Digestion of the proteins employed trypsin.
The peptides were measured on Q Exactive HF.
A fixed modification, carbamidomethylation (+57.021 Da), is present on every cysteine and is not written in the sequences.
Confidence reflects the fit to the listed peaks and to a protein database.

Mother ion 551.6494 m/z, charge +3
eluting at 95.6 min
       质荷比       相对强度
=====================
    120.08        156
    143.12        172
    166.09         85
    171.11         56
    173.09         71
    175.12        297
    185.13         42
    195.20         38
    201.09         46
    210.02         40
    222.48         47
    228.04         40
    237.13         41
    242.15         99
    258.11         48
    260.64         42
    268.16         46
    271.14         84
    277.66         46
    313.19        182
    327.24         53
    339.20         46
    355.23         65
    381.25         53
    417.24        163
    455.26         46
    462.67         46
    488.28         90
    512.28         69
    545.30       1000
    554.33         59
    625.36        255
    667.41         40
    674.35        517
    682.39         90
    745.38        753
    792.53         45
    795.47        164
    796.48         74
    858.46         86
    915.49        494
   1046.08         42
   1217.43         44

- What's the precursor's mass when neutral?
  From (m/z − 1.00728) × 3 we get 1651.926 Da.

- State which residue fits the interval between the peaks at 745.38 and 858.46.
  Gap: 113.08 | Match: leucine or isoleucine (L/I) | Residue mass: 113.08

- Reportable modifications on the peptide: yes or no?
  No, none.

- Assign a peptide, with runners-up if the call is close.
  IGIAAQALGIAEGALER
Certainty: 0.99
Not ruled out: nothing close

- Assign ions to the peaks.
  y1: 175.12
y3: 417.24
y4: 488.28
y5: 545.30
y6: 674.35
y7: 745.38
y8: 858.46
y9: 915.49
b2: 171.11
b4: 355.23
b6: 554.33
b7: 625.36
b9: 795.47
a2: 143.12
a4: 327.24
int. AE-CO: 173.09
int. IA: 185.13
int. AE: 201.09
int. GIA: 242.15
int. AEG: 258.11
int. AAQ: 271.14
int. QAL: 313.19

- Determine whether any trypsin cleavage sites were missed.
  No missed cleavages.

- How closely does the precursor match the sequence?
  The error is +0.4 ppm relative to the theoretical m/z of 551.6492.

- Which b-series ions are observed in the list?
  b2, b4, b6, b7 and b9.

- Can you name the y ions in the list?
  y1, y3, y4, y5, y6, y7, y8 and y9.